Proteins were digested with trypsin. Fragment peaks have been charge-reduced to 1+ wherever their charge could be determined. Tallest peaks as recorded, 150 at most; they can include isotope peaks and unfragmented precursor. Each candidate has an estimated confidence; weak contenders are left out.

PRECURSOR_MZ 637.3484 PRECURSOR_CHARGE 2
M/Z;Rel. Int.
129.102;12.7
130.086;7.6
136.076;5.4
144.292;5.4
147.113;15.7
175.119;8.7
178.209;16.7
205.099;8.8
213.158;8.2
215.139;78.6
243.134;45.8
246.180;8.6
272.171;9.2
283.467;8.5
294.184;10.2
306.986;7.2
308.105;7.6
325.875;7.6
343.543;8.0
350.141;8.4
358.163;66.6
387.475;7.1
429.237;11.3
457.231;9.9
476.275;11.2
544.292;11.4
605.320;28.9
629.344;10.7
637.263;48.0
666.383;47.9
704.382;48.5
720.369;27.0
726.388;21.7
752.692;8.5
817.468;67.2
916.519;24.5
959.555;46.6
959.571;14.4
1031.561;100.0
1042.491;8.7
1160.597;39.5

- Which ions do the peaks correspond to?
  y1+ +K 147.113
y2+ +V 246.180
y4+ +TE 476.275
y5+ +E 605.320
y6+ +V 704.382
y7+ +I 817.468
y8+ +V 916.519
y9+ +D 1031.561
y10+ +E 1160.597
b2+ +IE 243.134
b3+ +D 358.163
b4+ +V 457.231
y1-H2O+ 129.102
y1-NH3+ 130.086
a2+ 215.139
a4+ 429.237

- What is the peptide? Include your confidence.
  IEDVIVETEVK
Estimated confidence: 0.99

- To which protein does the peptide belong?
  Trichohyalin (LOC113497246, A0A7E5VW14, Trichoplusia ni), residues 253 to 263.

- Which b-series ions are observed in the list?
  b2, b3 and b4.

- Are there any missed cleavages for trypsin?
  Zero missed sites.

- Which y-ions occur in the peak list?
  y1, y2, y4, y5, y6, y7, y8, y9 and y10.